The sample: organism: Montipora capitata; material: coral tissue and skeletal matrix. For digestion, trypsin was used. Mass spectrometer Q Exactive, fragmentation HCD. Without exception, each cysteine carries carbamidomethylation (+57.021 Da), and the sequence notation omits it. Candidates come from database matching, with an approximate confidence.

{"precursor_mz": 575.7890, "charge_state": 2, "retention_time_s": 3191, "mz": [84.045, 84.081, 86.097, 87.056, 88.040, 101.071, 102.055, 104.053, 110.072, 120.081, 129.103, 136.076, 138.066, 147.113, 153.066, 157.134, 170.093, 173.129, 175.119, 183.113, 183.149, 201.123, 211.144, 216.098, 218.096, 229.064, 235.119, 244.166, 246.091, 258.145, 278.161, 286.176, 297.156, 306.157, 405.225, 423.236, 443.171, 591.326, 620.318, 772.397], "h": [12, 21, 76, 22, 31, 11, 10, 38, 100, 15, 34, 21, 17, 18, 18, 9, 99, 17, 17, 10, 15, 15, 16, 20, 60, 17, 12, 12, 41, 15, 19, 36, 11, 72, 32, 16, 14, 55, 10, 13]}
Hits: {"NMNTVPAHPLG": 0.85, "other": 0.15}
Chemical formula: C49H79N15O15S | Calculated monoisotopic mass: 1149.5601 Da | Explained intensity: 62% | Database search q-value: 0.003 | Neutral mass: 1149.563 Da | Termini: one end was not made by the enzyme
Matched peaks: 110.072 imm(H), 86.097 imm(L/I), 306.157 int(PAH), 218.096 a2, 591.326 y6, 246.091 b2, 104.053 imm(M), 286.176 y3, 405.225 y4-H2O, 87.056 a1, 216.098 int(NT), 229.064 b2-NH3, 173.129 int(TV-CO), 211.144 int(PL), 423.236 y4, 201.123 int(TV), 183.149 int(PL-CO), 443.171 b4-H2O, 235.119 int(HP), 183.113 int(TV-H2O)